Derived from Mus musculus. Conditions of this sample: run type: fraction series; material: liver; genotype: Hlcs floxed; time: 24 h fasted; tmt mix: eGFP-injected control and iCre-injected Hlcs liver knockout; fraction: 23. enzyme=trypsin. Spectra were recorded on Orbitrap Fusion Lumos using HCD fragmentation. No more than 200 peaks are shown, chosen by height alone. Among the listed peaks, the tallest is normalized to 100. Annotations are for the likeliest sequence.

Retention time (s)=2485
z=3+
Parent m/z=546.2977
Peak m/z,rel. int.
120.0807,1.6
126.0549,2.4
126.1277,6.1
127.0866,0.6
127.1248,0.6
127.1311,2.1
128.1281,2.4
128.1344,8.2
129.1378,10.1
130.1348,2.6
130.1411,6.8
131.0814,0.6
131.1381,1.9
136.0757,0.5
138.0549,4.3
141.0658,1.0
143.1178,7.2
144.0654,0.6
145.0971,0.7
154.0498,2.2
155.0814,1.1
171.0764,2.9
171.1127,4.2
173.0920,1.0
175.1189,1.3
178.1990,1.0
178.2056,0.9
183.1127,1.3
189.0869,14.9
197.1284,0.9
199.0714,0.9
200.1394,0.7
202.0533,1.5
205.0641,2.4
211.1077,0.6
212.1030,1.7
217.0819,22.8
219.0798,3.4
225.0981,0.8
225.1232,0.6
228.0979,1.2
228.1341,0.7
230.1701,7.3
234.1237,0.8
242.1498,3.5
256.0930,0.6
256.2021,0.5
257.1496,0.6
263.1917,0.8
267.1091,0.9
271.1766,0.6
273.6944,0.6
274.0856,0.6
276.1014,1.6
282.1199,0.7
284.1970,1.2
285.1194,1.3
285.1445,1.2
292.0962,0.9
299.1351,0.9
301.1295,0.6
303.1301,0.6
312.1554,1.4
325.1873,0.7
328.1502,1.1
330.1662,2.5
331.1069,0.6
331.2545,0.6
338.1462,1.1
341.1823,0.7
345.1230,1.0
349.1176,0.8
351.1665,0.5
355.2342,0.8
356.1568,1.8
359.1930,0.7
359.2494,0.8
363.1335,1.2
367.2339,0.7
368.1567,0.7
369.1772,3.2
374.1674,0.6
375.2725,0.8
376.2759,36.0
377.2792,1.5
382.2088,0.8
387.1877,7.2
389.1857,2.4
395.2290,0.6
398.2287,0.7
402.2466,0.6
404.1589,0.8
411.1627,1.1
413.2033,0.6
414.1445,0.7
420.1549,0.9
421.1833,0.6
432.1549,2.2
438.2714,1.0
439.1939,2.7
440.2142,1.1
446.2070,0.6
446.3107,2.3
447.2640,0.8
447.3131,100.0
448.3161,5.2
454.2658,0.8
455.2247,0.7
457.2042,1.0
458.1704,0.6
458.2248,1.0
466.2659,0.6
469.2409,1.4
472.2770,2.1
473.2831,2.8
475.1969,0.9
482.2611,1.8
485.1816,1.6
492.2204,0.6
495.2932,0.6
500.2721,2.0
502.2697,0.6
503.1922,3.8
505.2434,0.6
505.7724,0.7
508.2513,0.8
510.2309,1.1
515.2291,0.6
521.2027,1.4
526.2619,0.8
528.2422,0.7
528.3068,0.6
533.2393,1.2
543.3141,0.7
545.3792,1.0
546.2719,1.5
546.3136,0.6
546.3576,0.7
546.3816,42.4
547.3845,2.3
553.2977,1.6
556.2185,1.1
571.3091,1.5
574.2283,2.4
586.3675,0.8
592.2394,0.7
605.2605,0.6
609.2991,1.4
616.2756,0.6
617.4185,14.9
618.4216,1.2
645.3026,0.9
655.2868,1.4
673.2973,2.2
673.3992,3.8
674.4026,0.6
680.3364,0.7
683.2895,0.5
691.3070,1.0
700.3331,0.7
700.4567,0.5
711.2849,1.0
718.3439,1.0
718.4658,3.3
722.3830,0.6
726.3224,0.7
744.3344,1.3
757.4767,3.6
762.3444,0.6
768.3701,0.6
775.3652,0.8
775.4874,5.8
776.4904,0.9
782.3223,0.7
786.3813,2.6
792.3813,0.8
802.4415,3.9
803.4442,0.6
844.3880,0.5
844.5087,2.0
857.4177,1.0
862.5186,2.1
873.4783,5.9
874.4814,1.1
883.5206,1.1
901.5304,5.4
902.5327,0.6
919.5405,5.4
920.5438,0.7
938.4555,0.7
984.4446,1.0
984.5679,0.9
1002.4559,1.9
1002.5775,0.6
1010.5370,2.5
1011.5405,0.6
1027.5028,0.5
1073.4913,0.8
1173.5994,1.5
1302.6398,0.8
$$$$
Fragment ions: 376.2759 = y1; 447.3131 = y2; 273.6944 = y3(2+); 617.4185 = y4; 718.4658 = y5; 775.4874 = y6; 862.5186 = y7; 919.5405 = y8; 217.0819 = b2; 330.1662 = b3; 387.1877 = b4; 500.2721 = b5; 571.3091 = b6; 718.3439 = b7; 775.3652 = b8; 359.2494 = y1-NH3; 700.4567 = y5-H2O; 757.4767 = y6-H2O; 844.5087 = y7-H2O; 901.5304 = y8-H2O; 1002.5775 = y9-CH4SO; 199.0714 = b2-H2O; 312.1554 = b3-H2O; 369.1772 = b4-H2O; 482.2611 = b5-H2O; 553.2977 = b6-H2O; 700.3331 = b7-H2O; 844.3880 = b9-H2O; 1002.4559 = b11-H2O; 1027.5028 = b12-CH4SO; 1073.4913 = b12-H2O; 189.0869 = a2; 359.1930 = a4; 472.2770 = a5; 543.3141 = a6; 143.1178 = IG-CO internal; 145.0971 = TA-CO internal; 155.0814 = TA-H2O internal; 171.1127 = IG internal; 173.0920 = TA internal; 205.0641 = M(+15.99)G internal; 219.0798 = AM(+15.99) internal; 242.1498 = GIA internal; 274.0856 = M(+15.99)GS-H2O internal; 276.1014 = AM(+15.99)G internal; 284.1970 = IGI internal; 292.0962 = M(+15.99)GS internal; 303.1301 = GSGT internal; 349.1176 = M(+15.99)GSG internal; 355.2342 = IGIA internal; 363.1335 = AM(+15.99)GS internal; 389.1857 = GIAM(+15.99) internal; 230.1701 = cleaved tag; 126.1277 = reporter; 127.1248 = reporter; 127.1311 = reporter; 128.1281 = reporter; 128.1344 = reporter; 129.1378 = reporter; 130.1348 = reporter; 130.1411 = reporter; 131.1381 = reporter; 377.2792 = y1 M+1; 448.3161 = y2 M+1; 618.4216 = y4 M+1; 776.4904 = y6 M+1; 902.5327 = y8-H2O M+1; 920.5438 = y8 M+1
Proposed peptide: SEIGIAM(+15.99)GSGTAVAK(+229.16) [high]
Mods: oxidation on M7 and a TMT 6/10/11-plex tag on K15
Chemical formula: C66[13C]4H122N17[15N]O24S
Error: +0.5 ppm
Share of listed intensity explained: 64%
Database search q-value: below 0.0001
Protein match: Sarcoplasmic/endoplasmic reticulum calcium ATPase 2 (Atp2a2, O55143)
Neutral mass: 1635.871 Da